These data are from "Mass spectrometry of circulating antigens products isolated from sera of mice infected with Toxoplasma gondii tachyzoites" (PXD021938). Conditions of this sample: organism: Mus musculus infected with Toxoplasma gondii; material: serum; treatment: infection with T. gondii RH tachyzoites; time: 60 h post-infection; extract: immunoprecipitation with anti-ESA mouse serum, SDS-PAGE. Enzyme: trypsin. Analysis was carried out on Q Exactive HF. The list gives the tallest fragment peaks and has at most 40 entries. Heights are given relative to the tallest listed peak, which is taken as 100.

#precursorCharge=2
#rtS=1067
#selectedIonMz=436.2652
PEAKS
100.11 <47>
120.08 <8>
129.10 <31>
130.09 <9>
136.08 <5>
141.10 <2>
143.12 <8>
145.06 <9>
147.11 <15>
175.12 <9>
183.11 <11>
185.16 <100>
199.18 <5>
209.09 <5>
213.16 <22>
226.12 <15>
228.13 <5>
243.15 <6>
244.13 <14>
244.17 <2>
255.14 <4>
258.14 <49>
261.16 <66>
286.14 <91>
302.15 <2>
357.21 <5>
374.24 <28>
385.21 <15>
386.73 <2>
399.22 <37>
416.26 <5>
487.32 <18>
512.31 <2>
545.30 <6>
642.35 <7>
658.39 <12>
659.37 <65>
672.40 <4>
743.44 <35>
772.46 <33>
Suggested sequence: VLD(+57.02)LINK
Probability correct: 90%
Mods: carbamidomethylation on D3
Molecular formula: C39H70N10O12
Share of listed intensity explained: 76%
Bond coverage: 6 of 6
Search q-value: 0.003
Explained peaks:
| m/z | ion |
|---|---|
| 129.10 | y1-H2O+ |
| 130.09 | y1-NH3+ |
| 147.11 | y1+ |
| 185.16 | a2+ |
| 213.16 | b2+ |
| 228.13 | IN internal |
| 243.15 | y2-H2O+ |
| 244.13 | y2-NH3+ |
| 244.17 | y4++ |
| 258.14 | LD(+57.02)-CO internal |
| 261.16 | y2+ |
| 286.14 | LD(+57.02) internal |
| 357.21 | a3+ |
| 374.24 | y3+ |
| 385.21 | b3+ |
| 386.73 | y6++ |
| 399.22 | LD(+57.02)L internal |
| 487.32 | y4+ |
| 642.35 | y5-NH3+ |
| 659.37 | y5+ |
| 772.46 | y6+ |